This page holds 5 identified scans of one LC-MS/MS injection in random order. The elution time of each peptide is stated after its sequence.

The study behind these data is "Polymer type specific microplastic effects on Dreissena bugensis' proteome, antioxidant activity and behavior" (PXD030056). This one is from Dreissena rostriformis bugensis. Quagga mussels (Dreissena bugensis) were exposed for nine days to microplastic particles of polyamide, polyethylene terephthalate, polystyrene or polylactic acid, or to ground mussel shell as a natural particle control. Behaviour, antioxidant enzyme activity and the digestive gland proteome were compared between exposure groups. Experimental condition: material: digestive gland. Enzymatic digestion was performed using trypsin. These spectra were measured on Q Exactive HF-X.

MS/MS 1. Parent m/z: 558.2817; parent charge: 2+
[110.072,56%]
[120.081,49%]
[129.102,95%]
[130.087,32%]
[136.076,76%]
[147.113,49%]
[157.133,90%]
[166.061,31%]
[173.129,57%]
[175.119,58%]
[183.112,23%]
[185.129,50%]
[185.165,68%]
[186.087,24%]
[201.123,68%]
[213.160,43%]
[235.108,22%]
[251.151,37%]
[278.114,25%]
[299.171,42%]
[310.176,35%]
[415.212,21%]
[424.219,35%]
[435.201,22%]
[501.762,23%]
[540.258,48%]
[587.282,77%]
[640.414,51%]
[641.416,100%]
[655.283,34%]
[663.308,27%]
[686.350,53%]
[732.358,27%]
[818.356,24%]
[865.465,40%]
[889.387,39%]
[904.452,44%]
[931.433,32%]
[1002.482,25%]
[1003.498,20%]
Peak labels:
ion	m/z
y1	147.113
y2	310.176
y3	424.219
y4	587.282
y5	686.350
y7	931.433
b2	185.129
b3	299.171
y1-H2O	129.102
y1-NH3	130.087
a2	157.133
Y immonium	136.076
Peptide: LANMVYNYK
Match probability: 0.99
Elution time: 68.8 minutes

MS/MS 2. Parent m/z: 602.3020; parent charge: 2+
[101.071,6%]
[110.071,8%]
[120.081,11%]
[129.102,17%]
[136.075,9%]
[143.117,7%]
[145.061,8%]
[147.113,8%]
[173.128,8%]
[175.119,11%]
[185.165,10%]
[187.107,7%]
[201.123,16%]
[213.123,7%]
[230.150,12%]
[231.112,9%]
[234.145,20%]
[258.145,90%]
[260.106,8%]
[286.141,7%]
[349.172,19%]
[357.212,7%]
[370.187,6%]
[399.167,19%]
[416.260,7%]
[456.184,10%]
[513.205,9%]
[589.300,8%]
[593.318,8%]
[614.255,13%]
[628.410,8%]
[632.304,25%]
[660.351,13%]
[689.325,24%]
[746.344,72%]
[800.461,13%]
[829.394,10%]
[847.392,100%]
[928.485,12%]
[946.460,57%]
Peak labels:
ion	m/z
y1	147.113
y2	234.145
y3	349.172
y5	632.304
y6	689.325
y7	746.344
y8	847.392
y9	946.460
b2	145.061
b3	258.145
b4	357.212
y1-H2O	129.102
a3	230.150
int VT-CO	173.128
int VT	201.123
int PWD	399.167
int GPWD	456.184
Peptide: SGIVTGGPWDSK
Match probability: 0.99
Elution time: 78.1 minutes

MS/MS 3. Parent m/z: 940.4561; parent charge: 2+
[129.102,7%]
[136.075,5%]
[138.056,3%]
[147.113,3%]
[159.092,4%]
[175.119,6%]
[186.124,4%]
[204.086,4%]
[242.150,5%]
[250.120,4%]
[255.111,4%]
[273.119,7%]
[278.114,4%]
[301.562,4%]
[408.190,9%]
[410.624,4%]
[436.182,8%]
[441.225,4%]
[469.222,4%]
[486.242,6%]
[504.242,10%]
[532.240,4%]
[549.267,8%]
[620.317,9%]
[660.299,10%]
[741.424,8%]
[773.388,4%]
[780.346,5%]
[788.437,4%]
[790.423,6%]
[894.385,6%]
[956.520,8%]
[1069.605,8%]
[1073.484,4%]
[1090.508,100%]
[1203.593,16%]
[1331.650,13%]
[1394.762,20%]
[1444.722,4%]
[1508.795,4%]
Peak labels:
ion	m/z
y1	175.119
y5	620.317
y6	780.346
y7	894.385
y9	1090.508
y10	1203.593
y11	1331.650
b3	273.119
b4	436.182
b5	549.267
y9-NH3	1073.484
b3-H2O	255.111
b5-NH3	532.240
b6-NH3	660.299
b7-NH3	773.388
a4	408.190
int LQ	242.150
int NY-CO	250.120
int NY	278.114
Y immonium	136.075
Peptide: GTNYLQIPVNC(+57.02)PYNAR
Match probability: 0.99
Elution time: 98.6 minutes

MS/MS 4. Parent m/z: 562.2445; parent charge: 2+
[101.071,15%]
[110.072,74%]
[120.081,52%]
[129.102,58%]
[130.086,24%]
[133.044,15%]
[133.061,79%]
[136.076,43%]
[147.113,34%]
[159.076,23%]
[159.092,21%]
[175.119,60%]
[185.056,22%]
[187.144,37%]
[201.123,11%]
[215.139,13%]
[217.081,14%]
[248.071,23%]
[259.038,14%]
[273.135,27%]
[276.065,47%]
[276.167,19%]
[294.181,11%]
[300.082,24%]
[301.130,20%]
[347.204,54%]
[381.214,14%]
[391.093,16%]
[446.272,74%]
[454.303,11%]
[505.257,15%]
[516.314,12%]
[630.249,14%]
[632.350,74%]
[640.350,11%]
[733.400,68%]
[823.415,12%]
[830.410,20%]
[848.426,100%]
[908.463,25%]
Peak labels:
ion	m/z
y1	175.119
y2	276.167
y3	347.204
y4	446.272
y5	632.350
y6	733.400
y7	848.426
b2	276.065
b3	391.093
y7-H2O	830.410
a2	248.071
int DT	217.081
C(cam) immonium	133.044
W immonium	159.092
Peptide: DC(+57.02)DTWVATR
Match probability: 0.99
Elution time: 65.0 minutes

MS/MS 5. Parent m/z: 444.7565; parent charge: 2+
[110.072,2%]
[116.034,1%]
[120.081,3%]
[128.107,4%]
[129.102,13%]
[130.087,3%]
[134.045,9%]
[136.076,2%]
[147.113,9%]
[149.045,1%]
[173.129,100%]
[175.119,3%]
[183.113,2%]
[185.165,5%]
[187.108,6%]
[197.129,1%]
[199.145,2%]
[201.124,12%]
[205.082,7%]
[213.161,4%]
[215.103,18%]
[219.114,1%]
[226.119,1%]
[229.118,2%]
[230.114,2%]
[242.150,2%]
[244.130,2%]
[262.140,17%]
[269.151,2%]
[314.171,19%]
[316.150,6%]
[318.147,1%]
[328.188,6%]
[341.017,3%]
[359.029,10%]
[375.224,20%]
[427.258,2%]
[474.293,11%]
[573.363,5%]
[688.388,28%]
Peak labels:
ion	m/z
y1	147.113
y2	262.140
y3	375.224
y4	474.293
y5	573.363
y6	688.388
b2	201.124
b3	316.150
y1-H2O	129.102
y1-NH3	130.087
y2-H2O	244.130
b2-H2O	183.113
a2	173.129
int VL-CO	185.165
int DV-CO	187.108
int VV	199.145
int VL	213.161
int DV	215.103
int ID	229.118
int DVV	314.171
int IDV	328.188
int IDVV	427.258
Peptide: SIDVVLDK
Match probability: 0.99
Elution time: 70.0 minutes